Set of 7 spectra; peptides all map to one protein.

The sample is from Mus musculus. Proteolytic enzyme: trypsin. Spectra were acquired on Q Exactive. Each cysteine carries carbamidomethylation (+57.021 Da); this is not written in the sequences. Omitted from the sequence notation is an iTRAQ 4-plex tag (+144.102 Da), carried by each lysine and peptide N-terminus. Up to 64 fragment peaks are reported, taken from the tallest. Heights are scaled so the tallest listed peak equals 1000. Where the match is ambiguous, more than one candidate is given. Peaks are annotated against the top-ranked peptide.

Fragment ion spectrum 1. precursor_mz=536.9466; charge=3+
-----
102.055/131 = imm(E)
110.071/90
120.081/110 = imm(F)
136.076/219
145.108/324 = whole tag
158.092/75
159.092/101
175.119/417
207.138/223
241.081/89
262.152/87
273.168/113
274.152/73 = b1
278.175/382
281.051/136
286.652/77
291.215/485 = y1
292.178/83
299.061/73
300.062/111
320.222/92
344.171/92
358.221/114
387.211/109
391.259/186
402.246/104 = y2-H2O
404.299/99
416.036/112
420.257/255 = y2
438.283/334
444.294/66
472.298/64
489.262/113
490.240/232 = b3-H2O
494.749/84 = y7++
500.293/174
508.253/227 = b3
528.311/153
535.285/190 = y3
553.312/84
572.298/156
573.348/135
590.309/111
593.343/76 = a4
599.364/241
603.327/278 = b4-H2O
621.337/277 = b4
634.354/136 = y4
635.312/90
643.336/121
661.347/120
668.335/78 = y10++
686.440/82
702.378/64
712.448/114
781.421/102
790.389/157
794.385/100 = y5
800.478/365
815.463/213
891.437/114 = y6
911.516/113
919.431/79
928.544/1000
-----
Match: EFSLPPCVDEK (confidence 99%)

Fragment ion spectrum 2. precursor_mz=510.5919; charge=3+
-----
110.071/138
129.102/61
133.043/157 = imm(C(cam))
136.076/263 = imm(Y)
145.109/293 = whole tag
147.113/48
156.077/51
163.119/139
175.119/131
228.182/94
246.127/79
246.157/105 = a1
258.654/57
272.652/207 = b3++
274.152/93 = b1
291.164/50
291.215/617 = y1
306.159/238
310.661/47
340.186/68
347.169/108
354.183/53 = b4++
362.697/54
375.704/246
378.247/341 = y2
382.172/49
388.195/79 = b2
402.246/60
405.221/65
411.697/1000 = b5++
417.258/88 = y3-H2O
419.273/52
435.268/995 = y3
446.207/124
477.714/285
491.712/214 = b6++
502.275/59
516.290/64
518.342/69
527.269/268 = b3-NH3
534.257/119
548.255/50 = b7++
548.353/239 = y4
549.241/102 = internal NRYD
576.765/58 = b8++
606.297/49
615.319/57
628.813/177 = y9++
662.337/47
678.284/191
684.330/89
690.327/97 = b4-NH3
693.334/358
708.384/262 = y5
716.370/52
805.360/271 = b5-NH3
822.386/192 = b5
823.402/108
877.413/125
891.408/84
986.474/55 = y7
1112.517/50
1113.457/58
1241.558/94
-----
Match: ENRYDCLGSK (confidence 99%)

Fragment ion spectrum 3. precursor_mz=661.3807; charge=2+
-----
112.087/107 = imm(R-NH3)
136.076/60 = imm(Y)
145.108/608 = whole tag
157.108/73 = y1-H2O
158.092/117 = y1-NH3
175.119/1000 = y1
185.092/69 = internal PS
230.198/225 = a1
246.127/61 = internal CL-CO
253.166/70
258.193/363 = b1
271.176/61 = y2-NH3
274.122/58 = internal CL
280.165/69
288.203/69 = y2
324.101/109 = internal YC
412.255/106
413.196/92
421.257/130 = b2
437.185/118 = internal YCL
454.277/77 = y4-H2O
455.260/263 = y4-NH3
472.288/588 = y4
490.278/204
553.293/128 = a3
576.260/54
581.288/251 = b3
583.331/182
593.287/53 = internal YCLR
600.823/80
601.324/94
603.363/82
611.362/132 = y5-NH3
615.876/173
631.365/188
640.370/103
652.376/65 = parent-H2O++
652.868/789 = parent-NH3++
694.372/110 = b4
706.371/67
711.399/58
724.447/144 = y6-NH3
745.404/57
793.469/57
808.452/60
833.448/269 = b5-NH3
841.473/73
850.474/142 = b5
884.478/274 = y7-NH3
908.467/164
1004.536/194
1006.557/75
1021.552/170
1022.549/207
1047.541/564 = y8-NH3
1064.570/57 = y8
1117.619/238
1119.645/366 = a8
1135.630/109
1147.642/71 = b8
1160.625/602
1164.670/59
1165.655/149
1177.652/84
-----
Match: LYCLRPSLR (confidence 99%)

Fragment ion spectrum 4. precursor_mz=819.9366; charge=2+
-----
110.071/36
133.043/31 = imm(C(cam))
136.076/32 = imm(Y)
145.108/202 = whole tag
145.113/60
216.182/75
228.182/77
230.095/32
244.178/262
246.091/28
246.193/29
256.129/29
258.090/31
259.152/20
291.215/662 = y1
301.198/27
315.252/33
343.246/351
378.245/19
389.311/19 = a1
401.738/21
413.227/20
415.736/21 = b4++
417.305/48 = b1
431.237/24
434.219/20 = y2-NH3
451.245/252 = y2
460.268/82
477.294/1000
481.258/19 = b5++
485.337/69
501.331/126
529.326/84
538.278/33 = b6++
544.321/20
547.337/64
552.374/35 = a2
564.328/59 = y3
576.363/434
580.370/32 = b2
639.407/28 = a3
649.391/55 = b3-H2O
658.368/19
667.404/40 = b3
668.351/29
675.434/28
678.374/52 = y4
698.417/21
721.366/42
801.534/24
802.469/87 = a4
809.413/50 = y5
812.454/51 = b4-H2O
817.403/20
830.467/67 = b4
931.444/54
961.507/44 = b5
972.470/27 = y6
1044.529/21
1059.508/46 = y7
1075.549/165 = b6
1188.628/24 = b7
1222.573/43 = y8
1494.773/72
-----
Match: KYSYMNICK (confidence 99%)

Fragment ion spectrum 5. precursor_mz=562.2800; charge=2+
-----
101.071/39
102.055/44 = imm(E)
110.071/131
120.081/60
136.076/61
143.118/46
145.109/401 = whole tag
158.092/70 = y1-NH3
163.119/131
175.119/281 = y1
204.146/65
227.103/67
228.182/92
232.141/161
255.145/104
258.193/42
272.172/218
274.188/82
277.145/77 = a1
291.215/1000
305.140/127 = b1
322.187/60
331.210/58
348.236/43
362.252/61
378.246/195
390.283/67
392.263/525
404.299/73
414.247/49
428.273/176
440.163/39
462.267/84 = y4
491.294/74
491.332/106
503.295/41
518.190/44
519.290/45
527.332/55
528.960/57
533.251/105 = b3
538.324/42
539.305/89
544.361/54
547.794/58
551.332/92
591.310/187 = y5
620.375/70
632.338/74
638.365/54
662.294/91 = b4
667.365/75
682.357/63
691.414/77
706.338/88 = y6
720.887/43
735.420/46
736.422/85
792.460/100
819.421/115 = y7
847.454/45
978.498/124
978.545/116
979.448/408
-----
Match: CIDEISSR (confidence 99%)

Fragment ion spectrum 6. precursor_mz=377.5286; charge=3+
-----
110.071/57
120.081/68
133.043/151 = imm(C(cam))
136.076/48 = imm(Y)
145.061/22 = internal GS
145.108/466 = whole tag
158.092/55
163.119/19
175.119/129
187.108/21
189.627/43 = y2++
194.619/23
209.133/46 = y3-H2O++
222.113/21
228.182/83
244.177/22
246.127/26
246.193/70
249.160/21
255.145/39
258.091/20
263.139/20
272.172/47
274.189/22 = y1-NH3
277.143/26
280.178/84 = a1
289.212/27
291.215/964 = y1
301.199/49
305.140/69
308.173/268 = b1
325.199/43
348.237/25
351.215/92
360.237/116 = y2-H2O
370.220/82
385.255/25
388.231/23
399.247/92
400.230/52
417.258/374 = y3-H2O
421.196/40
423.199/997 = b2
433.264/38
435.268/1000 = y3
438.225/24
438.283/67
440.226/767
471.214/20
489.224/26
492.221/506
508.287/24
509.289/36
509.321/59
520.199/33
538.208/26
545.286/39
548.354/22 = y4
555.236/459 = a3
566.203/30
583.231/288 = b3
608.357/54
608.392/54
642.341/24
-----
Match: YDCLGSK (confidence 98%)

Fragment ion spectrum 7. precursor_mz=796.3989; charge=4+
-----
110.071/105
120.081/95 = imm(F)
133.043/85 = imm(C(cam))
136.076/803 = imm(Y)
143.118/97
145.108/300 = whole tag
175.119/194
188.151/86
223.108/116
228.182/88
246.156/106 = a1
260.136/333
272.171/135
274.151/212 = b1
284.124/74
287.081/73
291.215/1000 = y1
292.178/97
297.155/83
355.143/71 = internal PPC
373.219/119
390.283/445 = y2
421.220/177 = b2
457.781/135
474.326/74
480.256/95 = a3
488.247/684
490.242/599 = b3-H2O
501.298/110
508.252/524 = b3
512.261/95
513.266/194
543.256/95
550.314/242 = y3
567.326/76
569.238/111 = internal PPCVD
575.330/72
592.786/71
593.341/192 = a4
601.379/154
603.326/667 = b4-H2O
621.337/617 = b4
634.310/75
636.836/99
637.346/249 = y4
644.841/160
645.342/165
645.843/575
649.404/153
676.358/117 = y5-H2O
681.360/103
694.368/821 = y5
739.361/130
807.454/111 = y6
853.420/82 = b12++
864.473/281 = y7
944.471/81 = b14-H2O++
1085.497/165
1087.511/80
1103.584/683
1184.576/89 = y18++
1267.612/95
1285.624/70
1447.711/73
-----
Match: EFSLPPCVDEKDVTYSYGLGSCVK (confidence 99%)

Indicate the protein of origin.
Outer dense fiber protein 1 (Odf1, Q61999).

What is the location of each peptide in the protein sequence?
CIDEISSR (27-34), LYCLRPSLR (81-89), ENRYDCLGSK (141-150), YDCLGSK (144-150), KYSYMNICK (151-159), EFSLPPCVDEK (160-170), EFSLPPCVDEKDVTYSYGLGSCVK (160-183).

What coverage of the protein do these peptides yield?
24% of the protein: 60 of 247 residues.